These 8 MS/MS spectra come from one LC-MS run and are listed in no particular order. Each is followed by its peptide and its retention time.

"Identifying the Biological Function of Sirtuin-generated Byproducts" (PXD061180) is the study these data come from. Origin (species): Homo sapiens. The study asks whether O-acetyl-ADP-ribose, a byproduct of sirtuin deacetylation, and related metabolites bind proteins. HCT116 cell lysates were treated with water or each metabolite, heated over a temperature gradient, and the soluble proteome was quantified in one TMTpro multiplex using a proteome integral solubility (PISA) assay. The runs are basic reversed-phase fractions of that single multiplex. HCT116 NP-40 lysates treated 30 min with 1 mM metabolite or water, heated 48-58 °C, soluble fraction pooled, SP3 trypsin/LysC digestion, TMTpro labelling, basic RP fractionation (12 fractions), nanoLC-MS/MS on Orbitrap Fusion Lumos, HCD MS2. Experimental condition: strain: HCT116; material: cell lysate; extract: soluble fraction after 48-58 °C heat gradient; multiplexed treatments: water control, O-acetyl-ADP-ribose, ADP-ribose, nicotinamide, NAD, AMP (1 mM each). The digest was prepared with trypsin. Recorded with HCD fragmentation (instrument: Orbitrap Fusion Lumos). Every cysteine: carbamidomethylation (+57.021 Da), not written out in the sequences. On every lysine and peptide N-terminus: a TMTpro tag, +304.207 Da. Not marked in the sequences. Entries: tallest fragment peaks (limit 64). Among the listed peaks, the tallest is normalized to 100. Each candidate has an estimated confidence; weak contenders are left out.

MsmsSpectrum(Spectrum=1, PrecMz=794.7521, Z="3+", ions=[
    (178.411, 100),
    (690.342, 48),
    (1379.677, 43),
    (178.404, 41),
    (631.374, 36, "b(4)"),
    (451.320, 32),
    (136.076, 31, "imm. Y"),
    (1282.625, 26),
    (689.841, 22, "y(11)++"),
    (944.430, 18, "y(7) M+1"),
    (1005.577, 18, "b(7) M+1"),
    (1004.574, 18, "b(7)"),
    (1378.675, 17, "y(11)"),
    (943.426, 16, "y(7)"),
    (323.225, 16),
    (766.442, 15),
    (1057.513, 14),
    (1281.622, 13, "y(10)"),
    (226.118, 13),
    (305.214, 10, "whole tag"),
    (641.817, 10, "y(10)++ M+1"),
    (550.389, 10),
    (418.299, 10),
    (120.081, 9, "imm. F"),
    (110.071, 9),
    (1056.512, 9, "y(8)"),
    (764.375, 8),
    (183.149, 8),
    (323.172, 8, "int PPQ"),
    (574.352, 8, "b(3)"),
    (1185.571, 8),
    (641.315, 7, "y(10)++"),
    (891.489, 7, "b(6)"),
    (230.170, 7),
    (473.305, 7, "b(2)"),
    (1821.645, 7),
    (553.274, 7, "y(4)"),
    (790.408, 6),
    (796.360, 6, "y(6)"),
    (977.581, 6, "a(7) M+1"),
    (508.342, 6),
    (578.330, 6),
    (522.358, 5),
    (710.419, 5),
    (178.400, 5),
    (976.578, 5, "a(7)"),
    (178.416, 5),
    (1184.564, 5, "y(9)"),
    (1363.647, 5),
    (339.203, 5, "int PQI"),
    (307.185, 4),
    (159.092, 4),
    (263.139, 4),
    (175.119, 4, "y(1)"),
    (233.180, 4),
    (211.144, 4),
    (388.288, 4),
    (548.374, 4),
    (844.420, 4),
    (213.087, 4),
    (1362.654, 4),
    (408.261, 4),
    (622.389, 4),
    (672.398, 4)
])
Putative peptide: PATGYPLPPQIFNESQYR
Confidence: confident, 99%
Other possibilities: none
tR = 75.4 min

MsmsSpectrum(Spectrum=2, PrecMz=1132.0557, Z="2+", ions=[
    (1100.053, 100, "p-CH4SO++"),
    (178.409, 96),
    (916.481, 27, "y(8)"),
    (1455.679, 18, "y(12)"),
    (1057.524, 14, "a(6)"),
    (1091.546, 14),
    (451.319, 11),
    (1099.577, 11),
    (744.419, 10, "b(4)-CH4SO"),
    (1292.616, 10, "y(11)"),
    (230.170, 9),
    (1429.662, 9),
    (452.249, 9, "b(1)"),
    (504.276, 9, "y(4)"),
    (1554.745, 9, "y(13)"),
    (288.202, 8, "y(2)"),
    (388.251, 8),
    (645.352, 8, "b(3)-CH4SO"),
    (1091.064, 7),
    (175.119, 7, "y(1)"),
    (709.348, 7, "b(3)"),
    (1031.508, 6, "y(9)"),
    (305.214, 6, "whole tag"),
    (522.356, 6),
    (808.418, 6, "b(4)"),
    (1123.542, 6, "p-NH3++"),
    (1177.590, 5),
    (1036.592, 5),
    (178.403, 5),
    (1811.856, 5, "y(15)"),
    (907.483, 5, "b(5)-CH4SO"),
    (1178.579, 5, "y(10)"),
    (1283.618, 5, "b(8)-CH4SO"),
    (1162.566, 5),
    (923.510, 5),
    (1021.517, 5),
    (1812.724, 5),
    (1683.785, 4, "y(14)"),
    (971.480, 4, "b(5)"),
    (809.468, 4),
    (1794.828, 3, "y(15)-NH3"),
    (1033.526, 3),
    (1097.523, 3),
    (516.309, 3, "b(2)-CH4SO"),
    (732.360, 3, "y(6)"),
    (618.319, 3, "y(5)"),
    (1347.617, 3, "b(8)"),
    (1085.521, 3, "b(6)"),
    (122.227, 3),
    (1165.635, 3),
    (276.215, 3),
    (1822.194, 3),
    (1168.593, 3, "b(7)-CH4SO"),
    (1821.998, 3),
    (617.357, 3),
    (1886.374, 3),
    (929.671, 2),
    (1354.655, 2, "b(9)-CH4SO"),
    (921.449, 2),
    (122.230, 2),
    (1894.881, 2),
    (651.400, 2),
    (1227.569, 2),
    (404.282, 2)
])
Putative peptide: M[+15.9949]QEVYNFN[+0.9840]AINNSEIR
Confidence: confident, 99%
Other possibilities: none
tR = 41.2 min

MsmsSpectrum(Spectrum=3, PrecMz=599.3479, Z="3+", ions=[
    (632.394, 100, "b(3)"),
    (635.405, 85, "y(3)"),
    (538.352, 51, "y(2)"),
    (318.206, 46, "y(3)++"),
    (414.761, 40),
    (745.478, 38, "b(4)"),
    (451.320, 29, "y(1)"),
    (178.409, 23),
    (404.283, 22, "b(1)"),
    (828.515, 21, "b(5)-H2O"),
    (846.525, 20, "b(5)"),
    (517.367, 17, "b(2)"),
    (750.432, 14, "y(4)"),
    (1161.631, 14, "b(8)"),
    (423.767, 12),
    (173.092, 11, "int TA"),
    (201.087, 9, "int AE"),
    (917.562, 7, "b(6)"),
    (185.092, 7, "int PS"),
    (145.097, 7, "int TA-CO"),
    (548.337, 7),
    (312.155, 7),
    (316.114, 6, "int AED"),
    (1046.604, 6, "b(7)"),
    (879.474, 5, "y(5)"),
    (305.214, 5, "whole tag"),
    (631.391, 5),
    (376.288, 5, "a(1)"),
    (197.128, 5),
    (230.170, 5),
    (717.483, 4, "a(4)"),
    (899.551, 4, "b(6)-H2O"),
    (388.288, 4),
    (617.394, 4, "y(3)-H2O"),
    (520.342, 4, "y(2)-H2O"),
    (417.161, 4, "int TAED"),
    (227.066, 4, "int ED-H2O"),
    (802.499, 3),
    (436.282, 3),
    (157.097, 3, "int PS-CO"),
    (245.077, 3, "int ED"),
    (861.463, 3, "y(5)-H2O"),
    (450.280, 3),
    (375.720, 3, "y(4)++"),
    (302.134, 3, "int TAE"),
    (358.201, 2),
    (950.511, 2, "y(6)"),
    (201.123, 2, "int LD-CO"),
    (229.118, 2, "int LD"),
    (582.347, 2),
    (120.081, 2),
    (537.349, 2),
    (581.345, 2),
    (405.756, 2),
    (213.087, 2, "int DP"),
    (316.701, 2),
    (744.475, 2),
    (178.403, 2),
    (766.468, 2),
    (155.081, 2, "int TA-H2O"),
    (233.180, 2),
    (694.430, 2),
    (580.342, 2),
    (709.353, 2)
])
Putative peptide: VLDITAEDPSK
Confidence: confident, 99%
Other possibilities: none
tR = 47.3 min

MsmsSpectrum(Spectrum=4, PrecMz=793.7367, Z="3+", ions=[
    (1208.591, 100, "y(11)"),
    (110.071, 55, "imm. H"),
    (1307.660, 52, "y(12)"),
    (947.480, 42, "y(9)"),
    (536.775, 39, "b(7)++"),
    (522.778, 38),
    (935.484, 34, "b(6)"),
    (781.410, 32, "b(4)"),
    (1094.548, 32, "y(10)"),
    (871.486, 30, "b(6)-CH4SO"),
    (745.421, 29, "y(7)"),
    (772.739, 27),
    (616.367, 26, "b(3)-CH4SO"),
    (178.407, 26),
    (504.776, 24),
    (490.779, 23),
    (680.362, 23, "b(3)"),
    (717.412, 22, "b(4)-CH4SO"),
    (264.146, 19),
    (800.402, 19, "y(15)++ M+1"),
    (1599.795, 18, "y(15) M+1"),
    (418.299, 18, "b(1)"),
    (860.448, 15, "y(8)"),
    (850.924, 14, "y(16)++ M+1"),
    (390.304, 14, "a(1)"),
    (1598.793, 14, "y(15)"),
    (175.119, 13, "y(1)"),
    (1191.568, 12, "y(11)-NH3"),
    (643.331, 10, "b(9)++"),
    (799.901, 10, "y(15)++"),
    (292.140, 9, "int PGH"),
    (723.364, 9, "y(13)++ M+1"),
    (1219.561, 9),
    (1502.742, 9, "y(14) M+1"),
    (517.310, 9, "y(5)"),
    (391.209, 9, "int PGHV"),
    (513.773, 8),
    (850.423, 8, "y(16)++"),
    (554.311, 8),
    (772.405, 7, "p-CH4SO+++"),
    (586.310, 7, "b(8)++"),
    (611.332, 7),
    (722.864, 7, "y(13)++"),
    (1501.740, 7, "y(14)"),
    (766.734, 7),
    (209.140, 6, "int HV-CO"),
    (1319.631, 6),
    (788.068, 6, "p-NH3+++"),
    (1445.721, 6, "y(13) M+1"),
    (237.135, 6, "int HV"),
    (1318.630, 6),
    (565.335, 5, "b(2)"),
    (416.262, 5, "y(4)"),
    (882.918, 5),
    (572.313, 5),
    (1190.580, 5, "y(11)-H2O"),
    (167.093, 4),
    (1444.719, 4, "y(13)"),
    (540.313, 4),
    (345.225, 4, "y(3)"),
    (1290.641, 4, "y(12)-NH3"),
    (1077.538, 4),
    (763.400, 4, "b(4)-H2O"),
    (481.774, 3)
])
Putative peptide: IM[+15.9949]DTPGHVNFSDEVTAGLR
Confidence: confident, 99%
Other possibilities: none
tR = 43.6 min

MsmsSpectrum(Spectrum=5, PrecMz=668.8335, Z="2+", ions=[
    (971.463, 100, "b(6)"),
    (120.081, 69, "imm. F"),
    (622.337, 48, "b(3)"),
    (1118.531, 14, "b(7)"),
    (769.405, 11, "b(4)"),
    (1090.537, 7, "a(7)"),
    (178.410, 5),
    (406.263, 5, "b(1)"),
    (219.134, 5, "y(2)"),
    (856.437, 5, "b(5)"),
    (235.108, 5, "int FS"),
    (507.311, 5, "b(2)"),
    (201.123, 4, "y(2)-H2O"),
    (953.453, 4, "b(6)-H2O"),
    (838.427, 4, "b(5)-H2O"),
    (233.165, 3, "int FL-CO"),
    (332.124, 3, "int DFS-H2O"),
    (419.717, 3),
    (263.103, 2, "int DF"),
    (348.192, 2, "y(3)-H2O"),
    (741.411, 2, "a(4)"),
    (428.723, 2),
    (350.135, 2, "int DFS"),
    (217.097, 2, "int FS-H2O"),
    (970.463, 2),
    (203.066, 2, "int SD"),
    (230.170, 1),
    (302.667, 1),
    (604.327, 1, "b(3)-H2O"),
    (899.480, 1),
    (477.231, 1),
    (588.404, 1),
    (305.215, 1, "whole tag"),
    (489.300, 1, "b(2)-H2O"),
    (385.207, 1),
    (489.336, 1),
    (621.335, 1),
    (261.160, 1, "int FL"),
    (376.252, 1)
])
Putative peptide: TTDFSDFLS
Confidence: confident, 99%
Other possibilities: none
tR = 69.7 min

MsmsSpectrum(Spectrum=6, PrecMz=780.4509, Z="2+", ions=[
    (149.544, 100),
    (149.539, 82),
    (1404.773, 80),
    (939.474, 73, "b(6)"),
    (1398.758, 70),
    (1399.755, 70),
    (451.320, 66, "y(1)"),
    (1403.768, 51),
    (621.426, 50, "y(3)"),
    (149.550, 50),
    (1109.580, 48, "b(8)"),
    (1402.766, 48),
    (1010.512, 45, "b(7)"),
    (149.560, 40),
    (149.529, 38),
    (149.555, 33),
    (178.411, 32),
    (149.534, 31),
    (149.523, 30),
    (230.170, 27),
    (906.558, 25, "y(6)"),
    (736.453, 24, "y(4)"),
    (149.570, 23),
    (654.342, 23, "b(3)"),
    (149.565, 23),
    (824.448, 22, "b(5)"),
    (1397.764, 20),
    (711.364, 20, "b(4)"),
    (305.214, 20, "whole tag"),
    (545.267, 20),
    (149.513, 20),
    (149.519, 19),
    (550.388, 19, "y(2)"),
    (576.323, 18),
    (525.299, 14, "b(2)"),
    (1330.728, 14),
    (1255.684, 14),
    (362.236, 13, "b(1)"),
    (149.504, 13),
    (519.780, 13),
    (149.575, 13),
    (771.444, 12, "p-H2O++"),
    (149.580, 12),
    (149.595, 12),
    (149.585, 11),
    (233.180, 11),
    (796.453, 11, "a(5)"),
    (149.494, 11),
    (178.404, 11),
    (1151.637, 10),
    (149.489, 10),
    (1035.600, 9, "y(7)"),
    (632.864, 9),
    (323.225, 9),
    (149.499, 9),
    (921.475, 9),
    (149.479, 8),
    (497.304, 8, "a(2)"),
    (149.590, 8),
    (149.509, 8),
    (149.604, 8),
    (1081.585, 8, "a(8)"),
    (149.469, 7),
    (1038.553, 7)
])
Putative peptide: GYEGIDAVK
Confidence: confident, 99%
Other possibilities: none
tR = 28.8 min

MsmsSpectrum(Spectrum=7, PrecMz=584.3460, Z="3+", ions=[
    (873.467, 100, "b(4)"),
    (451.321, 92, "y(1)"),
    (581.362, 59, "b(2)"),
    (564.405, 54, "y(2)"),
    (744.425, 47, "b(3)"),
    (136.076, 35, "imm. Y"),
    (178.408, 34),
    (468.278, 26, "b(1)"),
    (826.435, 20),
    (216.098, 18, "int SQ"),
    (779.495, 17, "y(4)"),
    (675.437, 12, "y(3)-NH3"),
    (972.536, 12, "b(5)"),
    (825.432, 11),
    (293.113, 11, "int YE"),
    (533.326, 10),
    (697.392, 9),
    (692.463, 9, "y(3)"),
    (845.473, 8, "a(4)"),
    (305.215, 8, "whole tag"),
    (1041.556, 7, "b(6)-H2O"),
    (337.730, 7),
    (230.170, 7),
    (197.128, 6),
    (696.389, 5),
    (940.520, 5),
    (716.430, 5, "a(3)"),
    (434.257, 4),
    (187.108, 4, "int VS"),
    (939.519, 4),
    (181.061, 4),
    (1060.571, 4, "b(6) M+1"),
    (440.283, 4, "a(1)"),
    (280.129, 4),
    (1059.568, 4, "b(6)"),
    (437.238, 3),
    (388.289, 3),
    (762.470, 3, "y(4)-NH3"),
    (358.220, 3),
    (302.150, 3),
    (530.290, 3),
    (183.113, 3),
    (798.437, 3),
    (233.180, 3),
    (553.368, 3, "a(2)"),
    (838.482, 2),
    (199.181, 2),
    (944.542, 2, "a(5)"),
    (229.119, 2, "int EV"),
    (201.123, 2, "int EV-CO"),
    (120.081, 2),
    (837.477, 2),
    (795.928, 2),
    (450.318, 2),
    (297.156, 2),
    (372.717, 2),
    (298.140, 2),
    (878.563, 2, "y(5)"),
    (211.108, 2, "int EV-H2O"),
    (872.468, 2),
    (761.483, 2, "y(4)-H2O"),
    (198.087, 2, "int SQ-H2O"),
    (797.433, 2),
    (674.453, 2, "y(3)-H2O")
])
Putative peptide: YLYEVSQLK
Confidence: confident, 99%
Other possibilities: none
tR = 61.7 min

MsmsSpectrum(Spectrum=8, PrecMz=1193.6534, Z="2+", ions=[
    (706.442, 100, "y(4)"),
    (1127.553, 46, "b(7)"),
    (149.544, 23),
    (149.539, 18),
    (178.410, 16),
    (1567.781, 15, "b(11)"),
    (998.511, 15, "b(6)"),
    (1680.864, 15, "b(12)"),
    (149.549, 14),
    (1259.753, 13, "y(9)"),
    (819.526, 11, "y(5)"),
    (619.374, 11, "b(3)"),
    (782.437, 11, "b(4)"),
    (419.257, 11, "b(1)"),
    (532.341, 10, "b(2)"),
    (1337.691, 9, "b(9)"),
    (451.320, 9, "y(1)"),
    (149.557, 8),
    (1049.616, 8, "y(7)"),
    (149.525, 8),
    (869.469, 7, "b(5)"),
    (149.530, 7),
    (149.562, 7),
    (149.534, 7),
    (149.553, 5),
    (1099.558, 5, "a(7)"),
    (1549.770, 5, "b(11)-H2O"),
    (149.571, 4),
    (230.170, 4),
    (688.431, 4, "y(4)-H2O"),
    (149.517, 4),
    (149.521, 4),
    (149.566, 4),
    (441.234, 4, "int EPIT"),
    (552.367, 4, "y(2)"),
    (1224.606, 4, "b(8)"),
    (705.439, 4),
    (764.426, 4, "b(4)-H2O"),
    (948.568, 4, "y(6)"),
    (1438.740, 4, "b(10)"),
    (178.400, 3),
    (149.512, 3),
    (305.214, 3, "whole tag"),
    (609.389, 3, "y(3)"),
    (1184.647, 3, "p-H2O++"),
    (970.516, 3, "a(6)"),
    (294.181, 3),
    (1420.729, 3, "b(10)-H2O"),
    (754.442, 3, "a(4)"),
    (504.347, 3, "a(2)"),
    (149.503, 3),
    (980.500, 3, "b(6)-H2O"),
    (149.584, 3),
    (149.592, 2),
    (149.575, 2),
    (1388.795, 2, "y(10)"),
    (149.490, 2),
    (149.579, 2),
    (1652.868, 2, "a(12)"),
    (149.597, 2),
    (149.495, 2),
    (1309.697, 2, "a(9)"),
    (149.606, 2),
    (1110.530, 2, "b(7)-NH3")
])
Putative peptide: NLSYSEEPITEIPGTK
Confidence: confident, 99%
Other possibilities: none
tR = 54.5 min